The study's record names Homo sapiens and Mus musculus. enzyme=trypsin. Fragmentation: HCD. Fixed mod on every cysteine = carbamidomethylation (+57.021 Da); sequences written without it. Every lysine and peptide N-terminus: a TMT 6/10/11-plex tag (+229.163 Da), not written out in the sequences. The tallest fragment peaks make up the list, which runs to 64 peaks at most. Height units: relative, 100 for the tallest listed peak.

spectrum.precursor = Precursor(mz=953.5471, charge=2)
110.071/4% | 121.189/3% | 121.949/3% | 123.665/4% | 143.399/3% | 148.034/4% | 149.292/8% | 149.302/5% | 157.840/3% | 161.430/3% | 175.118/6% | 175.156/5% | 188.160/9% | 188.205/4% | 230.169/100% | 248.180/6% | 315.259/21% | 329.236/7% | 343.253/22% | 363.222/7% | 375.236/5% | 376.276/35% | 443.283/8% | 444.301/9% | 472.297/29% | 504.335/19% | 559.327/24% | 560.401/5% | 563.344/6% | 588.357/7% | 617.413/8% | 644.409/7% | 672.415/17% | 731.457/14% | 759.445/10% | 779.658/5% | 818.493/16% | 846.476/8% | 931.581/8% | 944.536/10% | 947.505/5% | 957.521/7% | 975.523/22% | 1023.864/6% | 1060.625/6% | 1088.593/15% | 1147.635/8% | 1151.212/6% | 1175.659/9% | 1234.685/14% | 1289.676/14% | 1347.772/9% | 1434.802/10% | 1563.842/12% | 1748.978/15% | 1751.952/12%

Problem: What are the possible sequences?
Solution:
#1 IESLSSQ(deam)LSNLQK: confident, 99%

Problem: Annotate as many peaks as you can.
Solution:
376.276 y1
504.335 y2
617.413 y3
731.457 y4
818.493 y5
931.581 y6
1060.625 y7
1147.635 y8
1234.685 y9
1347.772 y10
1434.802 y11
1563.842 y12
343.253 b1
472.297 b2
559.327 b3
672.415 b4
759.445 b5
846.476 b6
975.523 b7
1088.593 b8
1175.659 b9
1289.676 b10
957.521 b7-H2O
315.259 a1
444.301 a2
944.536 parent-H2O²⁺
230.169 whole tag

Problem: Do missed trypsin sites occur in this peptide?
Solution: None.